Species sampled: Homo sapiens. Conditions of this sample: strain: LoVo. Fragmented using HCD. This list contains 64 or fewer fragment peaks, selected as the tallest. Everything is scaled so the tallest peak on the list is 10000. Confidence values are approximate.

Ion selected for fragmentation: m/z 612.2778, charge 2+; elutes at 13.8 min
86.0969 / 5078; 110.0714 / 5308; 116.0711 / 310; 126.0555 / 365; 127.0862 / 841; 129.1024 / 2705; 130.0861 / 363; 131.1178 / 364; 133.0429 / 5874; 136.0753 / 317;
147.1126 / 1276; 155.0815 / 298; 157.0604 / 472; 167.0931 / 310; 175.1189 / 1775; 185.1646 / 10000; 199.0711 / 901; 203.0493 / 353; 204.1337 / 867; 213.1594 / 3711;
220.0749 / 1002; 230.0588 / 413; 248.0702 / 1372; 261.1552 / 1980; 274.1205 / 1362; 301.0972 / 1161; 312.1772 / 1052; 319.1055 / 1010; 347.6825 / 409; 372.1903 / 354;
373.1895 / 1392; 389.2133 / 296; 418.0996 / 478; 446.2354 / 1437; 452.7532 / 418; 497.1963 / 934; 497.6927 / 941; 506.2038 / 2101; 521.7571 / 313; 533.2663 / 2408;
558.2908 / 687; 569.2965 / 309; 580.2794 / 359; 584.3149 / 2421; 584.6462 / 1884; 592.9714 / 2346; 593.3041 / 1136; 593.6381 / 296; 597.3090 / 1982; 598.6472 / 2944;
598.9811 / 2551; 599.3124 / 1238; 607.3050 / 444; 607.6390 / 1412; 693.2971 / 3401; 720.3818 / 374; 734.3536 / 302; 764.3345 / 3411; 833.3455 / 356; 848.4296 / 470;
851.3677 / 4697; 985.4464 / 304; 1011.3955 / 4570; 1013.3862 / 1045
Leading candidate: VLC[Carbamidomethyl]SAC[Carbamidomethyl]SGQGGK (confidence 99%)
Chemical formula: C47H82N16O18S2 | Theoretical neutral mass: 1222.5434 Da | Bond coverage: 10 of 11 | Organism: Homo sapiens | Neutral mass: 1222.541 Da
Peak labels: 147.1126 y1 | 204.1337 y2 | 261.1552 y3 | 389.2133 y4 | 446.2354 y5 | 533.2663 y6 | 693.2971 y7 | 764.3345 y8 | 851.3677 y9 | 1011.3955 y10 | 506.2038 y10^2 | 213.1594 b2 | 373.1895 b3 | 129.1024 y1-H2O | 130.0861 y1-NH3 | 372.1903 y4-NH3 | 497.1963 y10-H2O^2 | 497.6927 y10-NH3^2 | 185.1646 a2 | 220.0749 internal C[Carbamidomethyl]S-CO | 230.0588 internal C[Carbamidomethyl]S-H2O | 248.0702 internal C[Carbamidomethyl]S | 274.1205 internal LC[Carbamidomethyl] | 301.0972 internal C[Carbamidomethyl]SA-H2O | 319.1055 internal C[Carbamidomethyl]SA | 86.0969 imm L/I | 133.0429 imm C(cam)